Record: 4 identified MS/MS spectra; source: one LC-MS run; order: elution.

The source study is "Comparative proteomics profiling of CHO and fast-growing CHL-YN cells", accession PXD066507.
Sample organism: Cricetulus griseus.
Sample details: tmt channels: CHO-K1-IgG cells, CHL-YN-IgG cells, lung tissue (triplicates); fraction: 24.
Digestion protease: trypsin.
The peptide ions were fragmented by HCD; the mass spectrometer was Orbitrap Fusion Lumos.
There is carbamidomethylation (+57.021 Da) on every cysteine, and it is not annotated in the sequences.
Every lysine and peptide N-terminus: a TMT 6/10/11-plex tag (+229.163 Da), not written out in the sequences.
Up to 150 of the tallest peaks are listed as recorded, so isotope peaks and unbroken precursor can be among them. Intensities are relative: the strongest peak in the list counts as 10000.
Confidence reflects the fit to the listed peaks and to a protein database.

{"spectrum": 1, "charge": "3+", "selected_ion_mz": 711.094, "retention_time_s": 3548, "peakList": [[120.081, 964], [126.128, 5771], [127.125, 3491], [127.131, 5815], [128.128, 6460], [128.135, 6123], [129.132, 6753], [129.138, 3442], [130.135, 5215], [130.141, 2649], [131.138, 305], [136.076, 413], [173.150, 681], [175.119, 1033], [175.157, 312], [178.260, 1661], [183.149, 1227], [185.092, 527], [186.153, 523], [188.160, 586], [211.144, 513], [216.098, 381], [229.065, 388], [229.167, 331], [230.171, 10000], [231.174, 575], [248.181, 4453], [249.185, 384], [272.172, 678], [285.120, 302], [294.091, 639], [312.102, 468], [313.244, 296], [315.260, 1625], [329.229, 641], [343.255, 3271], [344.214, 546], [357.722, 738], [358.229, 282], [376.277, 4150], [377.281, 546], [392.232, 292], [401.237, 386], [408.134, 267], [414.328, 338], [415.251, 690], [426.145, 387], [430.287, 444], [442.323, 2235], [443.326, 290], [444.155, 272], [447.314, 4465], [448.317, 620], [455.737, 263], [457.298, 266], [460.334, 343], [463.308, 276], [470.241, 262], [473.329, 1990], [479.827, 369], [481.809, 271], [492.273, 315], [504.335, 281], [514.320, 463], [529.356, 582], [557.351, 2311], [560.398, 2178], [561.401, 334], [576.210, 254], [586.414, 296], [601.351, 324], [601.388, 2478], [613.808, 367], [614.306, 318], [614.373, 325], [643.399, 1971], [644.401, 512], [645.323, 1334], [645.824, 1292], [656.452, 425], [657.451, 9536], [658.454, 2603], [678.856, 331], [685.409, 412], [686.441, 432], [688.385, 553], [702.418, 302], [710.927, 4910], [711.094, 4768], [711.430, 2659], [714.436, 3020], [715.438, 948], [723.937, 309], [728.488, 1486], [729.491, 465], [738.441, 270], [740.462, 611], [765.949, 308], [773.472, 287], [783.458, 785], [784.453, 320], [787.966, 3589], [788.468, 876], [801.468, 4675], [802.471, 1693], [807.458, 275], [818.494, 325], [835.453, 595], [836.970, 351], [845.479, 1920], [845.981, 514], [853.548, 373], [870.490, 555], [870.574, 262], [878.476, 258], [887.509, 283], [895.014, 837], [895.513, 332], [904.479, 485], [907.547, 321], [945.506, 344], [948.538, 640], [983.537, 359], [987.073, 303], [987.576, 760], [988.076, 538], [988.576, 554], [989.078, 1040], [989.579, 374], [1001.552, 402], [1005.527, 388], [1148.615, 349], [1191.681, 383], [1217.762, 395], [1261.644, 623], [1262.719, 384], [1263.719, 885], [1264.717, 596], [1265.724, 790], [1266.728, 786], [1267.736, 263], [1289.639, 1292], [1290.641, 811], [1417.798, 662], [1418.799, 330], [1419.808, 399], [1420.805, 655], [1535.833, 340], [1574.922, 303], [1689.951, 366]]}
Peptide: LVN(deam)GATQSFIIRPQK (confident)
PTMs: deamidation on N3; Matched intensity: 52%; Bond coverage: 12 of 14
Annotation: 376.277 -> y1 | 504.335 -> y2 | 601.388 -> y3 | 870.574 -> y5 | 1217.762 -> y8 | 723.937 -> y10^2+ | 1574.922 -> y12 | 787.966 -> y12^2+ | 1689.951 -> y13 | 845.479 -> y13^2+ | 895.014 -> y14^2+ | 343.255 -> b1 | 442.323 -> b2 | 557.351 -> b3 | 614.373 -> b4 | 685.409 -> b5 | 1001.552 -> b8 | 1148.615 -> b9 | 765.949 -> b12^2+ | 740.462 -> y4-17 | 853.548 -> y5-17 | 836.970 -> y13-17^2+ | 983.537 -> b8-18 | 315.260 -> a1 | 414.328 -> a2 | 529.356 -> a3 | 711.094 -> prec^3+ | 120.081 -> F immonium | 230.171 -> cleaved tag | 126.128 -> reporter | 127.125 -> reporter | 127.131 -> reporter | 128.128 -> reporter | 128.135 -> reporter | 129.132 -> reporter | 129.138 -> reporter | 130.135 -> reporter | 130.141 -> reporter | 131.138 -> reporter | 231.174 -> cleaved tag 13C | 377.281 -> y1 13C | 443.326 -> b2 13C | 711.430 -> prec^3+ 13C | 788.468 -> y12^2+ 13C | 845.981 -> y13^2+ 13C | 895.513 -> y14^2+ 13C

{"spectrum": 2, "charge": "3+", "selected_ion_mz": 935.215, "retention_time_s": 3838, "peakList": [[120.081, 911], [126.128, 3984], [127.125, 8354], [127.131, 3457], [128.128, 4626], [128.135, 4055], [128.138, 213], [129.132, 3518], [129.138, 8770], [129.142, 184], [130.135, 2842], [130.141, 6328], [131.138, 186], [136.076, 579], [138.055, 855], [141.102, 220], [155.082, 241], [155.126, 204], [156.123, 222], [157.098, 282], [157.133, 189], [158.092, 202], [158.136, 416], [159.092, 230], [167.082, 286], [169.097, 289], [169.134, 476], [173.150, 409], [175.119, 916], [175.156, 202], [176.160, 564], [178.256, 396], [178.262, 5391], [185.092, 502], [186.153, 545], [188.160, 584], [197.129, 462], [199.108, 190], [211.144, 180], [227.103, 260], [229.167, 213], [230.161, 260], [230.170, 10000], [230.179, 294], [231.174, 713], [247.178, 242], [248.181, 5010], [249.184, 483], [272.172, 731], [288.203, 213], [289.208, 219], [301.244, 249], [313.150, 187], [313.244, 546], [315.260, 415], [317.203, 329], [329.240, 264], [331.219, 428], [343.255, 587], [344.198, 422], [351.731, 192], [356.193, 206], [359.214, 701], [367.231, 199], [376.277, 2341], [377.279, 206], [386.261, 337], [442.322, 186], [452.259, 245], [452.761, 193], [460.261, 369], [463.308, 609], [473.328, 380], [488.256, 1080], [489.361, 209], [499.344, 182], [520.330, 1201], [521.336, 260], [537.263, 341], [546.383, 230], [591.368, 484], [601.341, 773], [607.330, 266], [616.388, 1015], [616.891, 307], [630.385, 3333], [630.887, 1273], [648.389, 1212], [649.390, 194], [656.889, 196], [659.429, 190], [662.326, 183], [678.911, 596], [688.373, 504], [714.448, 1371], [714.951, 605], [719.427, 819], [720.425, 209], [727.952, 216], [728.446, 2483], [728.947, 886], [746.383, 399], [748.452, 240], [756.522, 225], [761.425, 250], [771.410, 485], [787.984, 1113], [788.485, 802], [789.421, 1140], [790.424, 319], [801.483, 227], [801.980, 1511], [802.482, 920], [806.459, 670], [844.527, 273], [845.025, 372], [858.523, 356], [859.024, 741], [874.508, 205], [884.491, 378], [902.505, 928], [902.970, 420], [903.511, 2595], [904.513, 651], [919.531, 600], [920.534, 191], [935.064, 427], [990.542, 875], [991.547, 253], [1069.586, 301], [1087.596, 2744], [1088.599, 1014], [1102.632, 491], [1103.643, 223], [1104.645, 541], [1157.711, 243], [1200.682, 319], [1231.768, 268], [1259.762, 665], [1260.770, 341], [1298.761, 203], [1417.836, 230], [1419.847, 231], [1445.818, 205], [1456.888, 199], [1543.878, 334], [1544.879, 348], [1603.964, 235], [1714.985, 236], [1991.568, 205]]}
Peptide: EELSTLKPVFLPSPSAGAGSK as its M+1 isotope (confident)
PTMs: only the fixed ones; Matched intensity: 72%; Bond coverage: 20 of 20
Annotation: 376.277 -> y1 | 463.308 -> y2 | 520.330 -> y3 | 591.368 -> y4 | 648.389 -> y5 | 719.427 -> y6 | 806.459 -> y7 | 903.511 -> y8 | 452.259 -> y8^2+ | 990.542 -> y9 | 1087.596 -> y10 | 1200.682 -> y11 | 1543.878 -> y14 | 359.214 -> b1 | 488.256 -> b2 | 601.341 -> b3 | 688.373 -> b4 | 789.421 -> b5 | 902.505 -> b6 | 1259.762 -> b7 | 630.385 -> b7^2+ | 678.911 -> b8^2+ | 728.446 -> b9^2+ | 801.980 -> b10^2+ | 858.523 -> b11^2+ | 1069.586 -> y10-18 | 771.410 -> b5-18 | 884.491 -> b6-18 | 331.219 -> a1 | 460.261 -> a2 | 761.425 -> a5 | 874.508 -> a6 | 1231.768 -> a7 | 157.098 -> internal PS-28 | 167.082 -> internal PS-18 | 169.134 -> internal PV-28 | 185.092 -> internal PS | 197.129 -> internal PV | 211.144 -> internal LP | 313.150 -> internal PSAG | 344.198 -> internal PVF | 659.429 -> internal STLK | 120.081 -> F immonium | 230.170 -> cleaved tag | 126.128 -> reporter | 127.125 -> reporter | 127.131 -> reporter | 128.128 -> reporter | 128.135 -> reporter | 128.138 -> reporter | 129.132 -> reporter | 129.138 -> reporter | 129.142 -> reporter | 130.135 -> reporter | 130.141 -> reporter | 131.138 -> reporter | 231.174 -> cleaved tag 13C | 377.279 -> y1 13C | 452.761 -> y8^2+ 13C | 521.336 -> y3 13C | 630.887 -> b7^2+ 13C | 649.390 -> y5 13C | 720.425 -> y6 13C | 728.947 -> b9^2+ 13C | 790.424 -> b5 13C | 802.482 -> b10^2+ 13C | 859.024 -> b11^2+ 13C | 904.513 -> y8 13C | 991.547 -> y9 13C | 1088.599 -> y10 13C | 1260.770 -> b7 13C | 1544.879 -> y14 13C

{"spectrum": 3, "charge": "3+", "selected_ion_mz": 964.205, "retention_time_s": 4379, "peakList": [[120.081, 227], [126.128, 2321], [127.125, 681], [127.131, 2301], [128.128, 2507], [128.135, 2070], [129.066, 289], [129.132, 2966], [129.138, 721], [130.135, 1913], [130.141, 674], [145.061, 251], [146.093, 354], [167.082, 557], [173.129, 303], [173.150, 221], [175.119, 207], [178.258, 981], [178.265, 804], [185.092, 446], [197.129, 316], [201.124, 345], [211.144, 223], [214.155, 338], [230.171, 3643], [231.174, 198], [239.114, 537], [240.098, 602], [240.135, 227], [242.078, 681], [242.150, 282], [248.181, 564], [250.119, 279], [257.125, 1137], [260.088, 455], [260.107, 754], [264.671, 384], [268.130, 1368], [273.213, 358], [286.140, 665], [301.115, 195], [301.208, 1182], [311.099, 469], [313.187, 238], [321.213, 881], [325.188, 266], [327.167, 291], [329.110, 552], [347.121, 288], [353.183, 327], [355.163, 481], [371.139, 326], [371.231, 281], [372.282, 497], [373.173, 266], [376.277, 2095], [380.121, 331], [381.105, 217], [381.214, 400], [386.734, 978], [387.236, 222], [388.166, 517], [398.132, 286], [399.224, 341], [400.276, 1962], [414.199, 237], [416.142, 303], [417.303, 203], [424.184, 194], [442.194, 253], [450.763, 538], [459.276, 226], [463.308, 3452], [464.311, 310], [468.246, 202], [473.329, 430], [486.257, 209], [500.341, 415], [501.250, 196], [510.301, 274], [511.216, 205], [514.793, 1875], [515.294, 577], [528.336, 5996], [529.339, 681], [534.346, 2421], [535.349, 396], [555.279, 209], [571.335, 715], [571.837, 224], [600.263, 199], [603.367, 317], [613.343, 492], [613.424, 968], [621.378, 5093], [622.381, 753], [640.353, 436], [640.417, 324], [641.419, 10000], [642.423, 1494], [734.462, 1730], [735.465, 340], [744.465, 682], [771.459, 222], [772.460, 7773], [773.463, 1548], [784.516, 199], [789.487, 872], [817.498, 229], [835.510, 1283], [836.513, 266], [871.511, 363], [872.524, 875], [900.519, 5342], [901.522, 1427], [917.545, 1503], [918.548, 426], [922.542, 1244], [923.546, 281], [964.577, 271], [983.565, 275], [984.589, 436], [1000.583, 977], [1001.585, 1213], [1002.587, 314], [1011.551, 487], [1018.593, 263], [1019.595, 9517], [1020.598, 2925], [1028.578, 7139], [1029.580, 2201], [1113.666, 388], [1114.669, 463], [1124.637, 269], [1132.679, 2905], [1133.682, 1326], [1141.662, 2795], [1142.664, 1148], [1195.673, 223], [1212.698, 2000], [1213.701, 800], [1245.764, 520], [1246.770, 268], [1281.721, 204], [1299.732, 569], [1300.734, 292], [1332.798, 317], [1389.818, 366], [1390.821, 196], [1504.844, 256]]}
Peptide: AVQLMQQIASSN(deam)GSILPSTLSASK (fairly confident)
PTMs: deamidation on N12; Matched intensity: 84%; Bond coverage: 23 of 23
Annotation: 376.277 -> y1 | 463.308 -> y2 | 534.346 -> y3 | 621.378 -> y4 | 734.462 -> y5 | 835.510 -> y6 | 922.542 -> y7 | 1019.595 -> y8 | 510.301 -> y8^2+ | 1132.679 -> y9 | 1245.764 -> y10 | 1332.798 -> y11 | 1389.818 -> y12 | 1504.844 -> y13 | 301.208 -> b1 | 400.276 -> b2 | 528.336 -> b3 | 641.419 -> b4 | 772.460 -> b5 | 900.519 -> b6 | 1028.578 -> b7 | 1141.662 -> b8 | 1212.698 -> b9 | 1299.732 -> b10 | 603.367 -> y4-18 | 817.498 -> y6-18 | 1001.585 -> y8-18 | 1114.669 -> y9-18 | 1011.551 -> b7-17 | 1124.637 -> b8-17 | 1195.673 -> b9-17 | 1281.721 -> b10-18 | 273.213 -> a1 | 372.282 -> a2 | 500.341 -> a3 | 613.424 -> a4 | 744.465 -> a5 | 872.524 -> a6 | 1000.583 -> a7 | 1113.666 -> a8 | 145.061 -> internal GS | 167.082 -> internal PS-18 | 173.129 -> internal SI-28 | 185.092 -> internal PS | 201.124 -> internal SI | 211.144 -> internal LP | 214.155 -> internal QL-28 | 242.078 -> internal SN(deam)G-18 | 242.150 -> internal QL | 257.125 -> internal QQ | 260.088 -> internal SN(deam)G | 260.107 -> internal MQ | 268.130 -> internal PST-18 | 286.140 -> internal PST | 313.187 -> internal QIA | 347.121 -> internal SSN(deam)G | 371.231 -> internal GSIL | 373.173 -> internal N(deam)GSI | 388.166 -> internal MQQ | 399.224 -> internal LPST | 486.257 -> internal PSTLS | 501.250 -> internal QLMQ | 230.171 -> cleaved tag | 126.128 -> reporter | 127.125 -> reporter | 127.131 -> reporter | 128.128 -> reporter | 128.135 -> reporter | 129.132 -> reporter | 129.138 -> reporter | 130.135 -> reporter | 130.141 -> reporter | 231.174 -> cleaved tag 13C | 464.311 -> y2 13C | 529.339 -> b3 13C | 535.349 -> y3 13C | 622.381 -> y4 13C | 642.423 -> b4 13C | 735.465 -> y5 13C | 773.463 -> b5 13C | 836.513 -> y6 13C | 901.522 -> b6 13C | 923.546 -> y7 13C | 1002.587 -> y8-18 13C | 1020.598 -> y8 13C | 1029.580 -> b7 13C | 1133.682 -> y9 13C | 1142.664 -> b8 13C | 1213.701 -> b9 13C | 1246.770 -> y10 13C | 1300.734 -> b10 13C | 1390.821 -> y12 13C

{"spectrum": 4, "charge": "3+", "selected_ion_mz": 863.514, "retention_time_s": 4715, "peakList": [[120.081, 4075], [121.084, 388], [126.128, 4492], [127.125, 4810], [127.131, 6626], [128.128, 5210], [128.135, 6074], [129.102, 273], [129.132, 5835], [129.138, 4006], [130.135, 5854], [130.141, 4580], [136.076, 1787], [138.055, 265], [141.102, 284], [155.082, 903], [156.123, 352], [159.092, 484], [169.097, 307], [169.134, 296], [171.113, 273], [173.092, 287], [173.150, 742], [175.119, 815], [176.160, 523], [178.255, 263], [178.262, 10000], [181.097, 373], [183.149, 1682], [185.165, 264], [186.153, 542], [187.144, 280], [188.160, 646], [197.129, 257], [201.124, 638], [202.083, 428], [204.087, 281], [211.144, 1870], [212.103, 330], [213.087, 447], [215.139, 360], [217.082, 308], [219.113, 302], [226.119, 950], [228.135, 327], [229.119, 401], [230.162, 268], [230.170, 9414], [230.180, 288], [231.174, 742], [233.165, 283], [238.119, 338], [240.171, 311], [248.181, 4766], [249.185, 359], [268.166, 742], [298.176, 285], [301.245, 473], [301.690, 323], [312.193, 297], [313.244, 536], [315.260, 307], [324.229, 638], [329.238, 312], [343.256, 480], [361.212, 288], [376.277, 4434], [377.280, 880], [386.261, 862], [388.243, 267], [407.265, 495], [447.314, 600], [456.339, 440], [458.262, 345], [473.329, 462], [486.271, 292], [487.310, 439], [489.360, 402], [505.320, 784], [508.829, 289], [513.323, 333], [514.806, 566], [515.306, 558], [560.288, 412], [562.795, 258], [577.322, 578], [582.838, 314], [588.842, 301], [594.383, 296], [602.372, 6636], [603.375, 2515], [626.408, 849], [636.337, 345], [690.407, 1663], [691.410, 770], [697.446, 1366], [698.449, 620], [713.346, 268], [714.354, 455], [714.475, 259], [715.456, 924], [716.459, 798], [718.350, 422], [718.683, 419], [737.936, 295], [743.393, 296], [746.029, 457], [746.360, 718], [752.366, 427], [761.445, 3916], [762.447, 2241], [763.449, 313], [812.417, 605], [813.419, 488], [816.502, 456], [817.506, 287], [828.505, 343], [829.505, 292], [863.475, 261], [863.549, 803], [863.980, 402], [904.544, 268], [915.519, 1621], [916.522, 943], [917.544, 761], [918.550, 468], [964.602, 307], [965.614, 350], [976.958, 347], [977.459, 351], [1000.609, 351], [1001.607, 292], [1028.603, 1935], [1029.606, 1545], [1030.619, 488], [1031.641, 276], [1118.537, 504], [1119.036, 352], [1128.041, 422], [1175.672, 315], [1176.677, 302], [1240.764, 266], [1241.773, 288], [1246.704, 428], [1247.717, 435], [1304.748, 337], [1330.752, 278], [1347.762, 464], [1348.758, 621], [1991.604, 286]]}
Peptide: VM(ox)TIAPGLFATPLLTTLPEK as its M+1 isotope (confident)
PTMs: oxidation on M2; Matched intensity: 67%; Bond coverage: 15 of 19
Annotation: 376.277 -> y1 | 505.320 -> y2 | 602.372 -> y3 | 301.690 -> y3^2+ | 715.456 -> y4 | 816.502 -> y5 | 917.544 -> y6 | 1240.764 -> y9 | 329.238 -> b1 | 577.322 -> b3 | 690.407 -> b4 | 761.445 -> b5 | 915.519 -> b7 | 1028.603 -> b8 | 1175.672 -> b9 | 1246.704 -> b10 | 1347.762 -> b11 | 487.310 -> y2-18 | 697.446 -> y4-18 | 458.262 -> b2-18 | 513.323 -> b3-64 | 626.408 -> b4-64 | 964.602 -> b8-64 | 301.245 -> a1 | 1000.609 -> a8 | 226.119 -> internal APG | 268.166 -> internal PGL | 312.193 -> internal TPL | 324.229 -> internal PLL | 486.271 -> internal PGLFA | 120.081 -> F immonium | 230.170 -> cleaved tag | 126.128 -> reporter | 127.125 -> reporter | 127.131 -> reporter | 128.128 -> reporter | 128.135 -> reporter | 129.132 -> reporter | 129.138 -> reporter | 130.135 -> reporter | 130.141 -> reporter | 121.084 -> F immonium 13C | 231.174 -> cleaved tag 13C | 377.280 -> y1 13C | 603.375 -> y3 13C | 691.410 -> b4 13C | 698.449 -> y4-18 13C | 716.459 -> y4 13C | 762.447 -> b5 13C | 763.449 -> b5 13C2 | 817.506 -> y5 13C | 916.522 -> b7 13C | 918.550 -> y6 13C | 965.614 -> b8-64 13C | 1001.607 -> a8 13C | 1029.606 -> b8 13C | 1030.619 -> b8 13C2 | 1176.677 -> b9 13C | 1241.773 -> y9 13C | 1247.717 -> b10 13C | 1348.758 -> b11 13C